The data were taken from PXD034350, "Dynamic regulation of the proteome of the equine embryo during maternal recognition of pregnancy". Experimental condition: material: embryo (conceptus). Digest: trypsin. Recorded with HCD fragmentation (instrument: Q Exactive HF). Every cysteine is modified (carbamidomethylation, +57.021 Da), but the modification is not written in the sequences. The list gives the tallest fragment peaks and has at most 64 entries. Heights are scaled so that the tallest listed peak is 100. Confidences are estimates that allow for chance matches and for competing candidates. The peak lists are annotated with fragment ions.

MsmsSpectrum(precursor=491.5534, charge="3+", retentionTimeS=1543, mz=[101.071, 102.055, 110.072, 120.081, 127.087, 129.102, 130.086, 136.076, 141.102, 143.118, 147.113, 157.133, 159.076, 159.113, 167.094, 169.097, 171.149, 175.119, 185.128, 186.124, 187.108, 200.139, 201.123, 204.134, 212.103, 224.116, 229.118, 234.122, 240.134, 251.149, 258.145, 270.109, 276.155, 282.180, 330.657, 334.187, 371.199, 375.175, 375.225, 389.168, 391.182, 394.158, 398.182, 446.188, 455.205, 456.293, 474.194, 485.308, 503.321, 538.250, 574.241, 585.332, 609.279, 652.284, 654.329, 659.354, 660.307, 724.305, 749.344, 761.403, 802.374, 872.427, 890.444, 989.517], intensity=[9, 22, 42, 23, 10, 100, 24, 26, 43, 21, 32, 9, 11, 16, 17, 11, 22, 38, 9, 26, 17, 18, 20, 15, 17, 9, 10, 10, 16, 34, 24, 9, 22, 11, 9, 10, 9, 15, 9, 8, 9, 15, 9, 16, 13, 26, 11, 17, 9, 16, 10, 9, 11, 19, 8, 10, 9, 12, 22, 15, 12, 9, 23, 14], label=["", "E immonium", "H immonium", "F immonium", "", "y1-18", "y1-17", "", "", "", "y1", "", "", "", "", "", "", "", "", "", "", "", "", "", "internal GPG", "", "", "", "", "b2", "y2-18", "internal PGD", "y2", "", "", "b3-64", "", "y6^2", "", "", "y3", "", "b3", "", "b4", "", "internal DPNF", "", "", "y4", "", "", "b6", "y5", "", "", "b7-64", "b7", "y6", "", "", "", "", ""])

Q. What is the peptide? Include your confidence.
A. LHM(ox)GPGDPNFDEK (confident)

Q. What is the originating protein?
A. Uterocalin (Q28388), residues 19 to 31; number of other genes with the same peptide: 3.

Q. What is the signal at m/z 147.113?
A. The signal at m/z 147.113 corresponds to y1, namely the last residue (K), charge 1+.